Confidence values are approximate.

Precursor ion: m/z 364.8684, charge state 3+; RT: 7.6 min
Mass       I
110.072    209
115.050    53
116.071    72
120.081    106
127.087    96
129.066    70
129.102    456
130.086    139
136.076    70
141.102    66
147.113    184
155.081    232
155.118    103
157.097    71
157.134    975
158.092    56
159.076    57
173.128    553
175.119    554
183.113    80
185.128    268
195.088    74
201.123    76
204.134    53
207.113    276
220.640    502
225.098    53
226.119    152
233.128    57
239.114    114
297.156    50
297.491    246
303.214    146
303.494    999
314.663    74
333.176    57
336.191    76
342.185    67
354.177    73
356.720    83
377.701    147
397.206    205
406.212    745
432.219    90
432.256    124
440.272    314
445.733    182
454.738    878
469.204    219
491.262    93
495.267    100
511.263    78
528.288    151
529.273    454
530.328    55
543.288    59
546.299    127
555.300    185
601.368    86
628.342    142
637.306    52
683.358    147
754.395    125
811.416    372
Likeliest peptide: ALPGAQDHKR (99%)
Mods: none | Formula: C46H77N17O14 | Backbone bonds with an ion: 8 of 9 | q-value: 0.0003
Fragment assignments: 175.119 [y1]; 303.214 [y2]; 440.272 [y3]; 220.640 [y3^2+]; 555.300 [y4]; 683.358 [y5]; 342.185 [y5^2+]; 754.395 [y6]; 377.701 [y6^2+]; 811.416 [y7]; 406.212 [y7^2+]; 454.738 [y8^2+]; 303.494 [y8^3+]; 185.128 [b2]; 158.092 [y1-17]; 333.176 [y5-18^2+]; 397.206 [y7-18^2+]; 445.733 [y8-18^2+]; 157.134 [a2]; 127.087 [internal-PG-28]; 129.066 [internal-GA]; 155.081 [internal-PG]; 226.119 [internal-PGA]; 354.177 [internal-PGAQ]; 469.204 [internal-PGAQD]; 110.072 [immonium H]

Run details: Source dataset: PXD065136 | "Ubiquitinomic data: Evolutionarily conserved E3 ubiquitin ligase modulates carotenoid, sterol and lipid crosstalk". The sample was obtained from Phaffia rhodozyma. Conditions of this sample: strain: CBS 6938; material: cells; time: 12 h culture; extract: K-ε-GG ubiquitin remnant peptide enrichment. Proteolytic enzyme: trypsin. Spectra were recorded on Q Exactive HF-X using HCD fragmentation.